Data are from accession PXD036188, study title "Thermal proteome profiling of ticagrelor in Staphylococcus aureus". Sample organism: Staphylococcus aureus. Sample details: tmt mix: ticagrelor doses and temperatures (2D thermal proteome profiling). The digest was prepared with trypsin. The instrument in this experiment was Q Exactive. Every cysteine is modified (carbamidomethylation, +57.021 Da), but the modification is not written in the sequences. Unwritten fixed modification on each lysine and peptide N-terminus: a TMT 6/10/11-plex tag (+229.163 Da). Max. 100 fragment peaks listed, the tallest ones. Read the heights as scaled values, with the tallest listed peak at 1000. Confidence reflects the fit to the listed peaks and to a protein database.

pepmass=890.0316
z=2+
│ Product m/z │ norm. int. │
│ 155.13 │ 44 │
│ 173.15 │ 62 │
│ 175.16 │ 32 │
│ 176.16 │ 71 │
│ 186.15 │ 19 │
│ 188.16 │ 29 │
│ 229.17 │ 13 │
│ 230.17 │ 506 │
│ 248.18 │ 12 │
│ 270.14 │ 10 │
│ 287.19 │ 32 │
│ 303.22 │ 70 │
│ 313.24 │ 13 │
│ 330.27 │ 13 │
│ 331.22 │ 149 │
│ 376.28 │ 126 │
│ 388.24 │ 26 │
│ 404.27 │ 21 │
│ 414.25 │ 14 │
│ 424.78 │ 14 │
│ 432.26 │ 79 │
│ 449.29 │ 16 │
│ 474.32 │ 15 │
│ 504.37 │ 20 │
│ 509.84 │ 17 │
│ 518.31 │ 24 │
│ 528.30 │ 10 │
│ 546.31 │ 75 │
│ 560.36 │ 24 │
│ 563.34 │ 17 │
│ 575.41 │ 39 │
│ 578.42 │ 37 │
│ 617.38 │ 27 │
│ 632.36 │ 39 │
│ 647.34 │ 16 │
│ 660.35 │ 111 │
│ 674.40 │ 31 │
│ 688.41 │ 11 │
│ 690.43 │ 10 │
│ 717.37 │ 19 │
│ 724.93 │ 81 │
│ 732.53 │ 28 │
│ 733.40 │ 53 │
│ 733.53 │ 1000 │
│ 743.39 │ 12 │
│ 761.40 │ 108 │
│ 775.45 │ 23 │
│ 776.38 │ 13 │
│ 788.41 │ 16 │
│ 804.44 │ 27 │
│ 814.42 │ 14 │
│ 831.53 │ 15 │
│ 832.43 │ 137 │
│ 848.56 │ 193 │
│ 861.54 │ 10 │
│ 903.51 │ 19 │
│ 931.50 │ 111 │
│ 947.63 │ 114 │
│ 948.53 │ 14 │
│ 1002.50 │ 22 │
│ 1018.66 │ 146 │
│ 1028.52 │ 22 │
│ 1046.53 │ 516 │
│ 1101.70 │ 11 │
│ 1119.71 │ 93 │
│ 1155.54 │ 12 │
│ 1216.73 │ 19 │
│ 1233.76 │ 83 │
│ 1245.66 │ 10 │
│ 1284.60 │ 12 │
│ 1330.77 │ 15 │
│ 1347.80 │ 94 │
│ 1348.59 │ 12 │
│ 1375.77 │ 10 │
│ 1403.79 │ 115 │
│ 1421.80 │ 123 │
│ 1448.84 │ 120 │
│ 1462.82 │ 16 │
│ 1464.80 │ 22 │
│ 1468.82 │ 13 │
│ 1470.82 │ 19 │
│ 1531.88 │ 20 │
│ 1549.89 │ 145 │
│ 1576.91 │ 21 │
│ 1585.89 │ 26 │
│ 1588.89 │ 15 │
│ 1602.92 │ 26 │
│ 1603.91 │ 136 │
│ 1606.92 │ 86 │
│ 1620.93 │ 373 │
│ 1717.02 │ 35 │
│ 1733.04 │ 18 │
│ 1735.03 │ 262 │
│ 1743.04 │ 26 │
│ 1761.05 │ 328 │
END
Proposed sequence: TTNNTAVDKK - almost certain
Modifications: only the fixed ones
Molecular formula: C68[13C]12H138N17[15N]3O24
Monoisotopic mass: 1778.0506 Da
Intensity explained: 64%
Bonds covered: 9 of 9
Residues whose order the peaks leave open: none
Annotation: 230.17 intact tag, 303.22 a1, 331.22 b1, 376.28 y1, 404.27 a2, 414.25 b2-H2O, 432.26 b2, 509.84 y5++, 518.31 a3, 528.30 b3-H2O, 546.31 b3, 560.36 y6++, 617.38 y7++, 632.36 a4, 660.35 b4, 674.40 y8++, 724.93 y9++, 733.40 a5, 733.53 y2, 743.39 b5-H2O, 761.40 b5, 804.44 a6, 814.42 b6-H2O, 831.53 y3-NH3, 832.43 b6, 848.56 y3, 903.51 a7, 931.50 b7, 947.63 y4, 1018.66 y5, 1028.52 b8-H2O, 1046.53 b8, 1101.70 y6-H2O, 1119.71 y6, 1216.73 y7-NH3, 1233.76 y7, 1330.77 y8-NH3, 1347.80 y8, 1403.79 b9, 1448.84 y9